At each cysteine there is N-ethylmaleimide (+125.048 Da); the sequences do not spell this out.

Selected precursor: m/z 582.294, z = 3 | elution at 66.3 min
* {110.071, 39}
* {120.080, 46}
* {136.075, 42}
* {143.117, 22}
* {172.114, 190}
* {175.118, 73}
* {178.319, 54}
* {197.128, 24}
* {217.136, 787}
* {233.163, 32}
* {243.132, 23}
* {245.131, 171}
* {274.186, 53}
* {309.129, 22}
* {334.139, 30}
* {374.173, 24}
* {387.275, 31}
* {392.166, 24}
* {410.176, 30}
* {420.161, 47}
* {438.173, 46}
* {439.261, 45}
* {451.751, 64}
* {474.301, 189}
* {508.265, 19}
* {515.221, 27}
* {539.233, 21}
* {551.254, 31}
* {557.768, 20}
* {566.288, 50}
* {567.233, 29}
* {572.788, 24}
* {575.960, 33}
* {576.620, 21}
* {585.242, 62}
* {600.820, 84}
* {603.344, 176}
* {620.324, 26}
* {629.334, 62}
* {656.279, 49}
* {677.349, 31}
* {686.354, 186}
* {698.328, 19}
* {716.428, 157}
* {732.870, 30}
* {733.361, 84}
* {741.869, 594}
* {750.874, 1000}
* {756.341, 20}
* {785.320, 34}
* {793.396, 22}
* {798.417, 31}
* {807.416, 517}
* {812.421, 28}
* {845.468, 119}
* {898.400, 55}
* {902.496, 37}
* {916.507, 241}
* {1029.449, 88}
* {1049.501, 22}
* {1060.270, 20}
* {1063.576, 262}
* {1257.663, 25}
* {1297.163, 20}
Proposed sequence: MIENGHFAELESIVR - 99%
Chemical formula: C76H121N21O24S
Intensity explained: 79%
Cleavages seen: 14 of 14
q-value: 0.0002
Neutral mass: 1743.860 Da
Fragment assignments: 110.07 -> imm(H), 120.08 -> imm(F), 175.12 -> y1, 217.14 -> a2, 243.13 -> internal IE, 245.13 -> b2, 274.19 -> y2, 309.13 -> internal NGH, 374.17 -> b3, 387.28 -> y3, 438.17 -> internal ENGH, 474.30 -> y4, 515.22 -> b9(2+), 576.62 -> precursor-NH3(3+), 600.82 -> y10(2+), 603.34 -> y5, 620.32 -> y11-H2O(2+), 629.33 -> y11(2+), 677.35 -> y12-H2O(2+), 686.35 -> y12(2+), 716.43 -> y6, 741.87 -> y13-H2O(2+), 750.87 -> y13(2+), 798.42 -> y14-H2O(2+), 807.42 -> y14(2+), 845.47 -> y7, 916.51 -> y8, 1029.45 -> b9, 1063.58 -> y9, 1257.66 -> y11

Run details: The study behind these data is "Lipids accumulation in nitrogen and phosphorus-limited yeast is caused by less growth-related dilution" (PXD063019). Species listed for the study: Yarrowia lipolytica and Rhodotorula toruloides. Sample details: strain: IFO0880; material: cells; method: label-free data-dependent acquisition, Orbitrap Fusion Lumos. Peptides were produced with trypsin as the protease. Frag. method: HCD.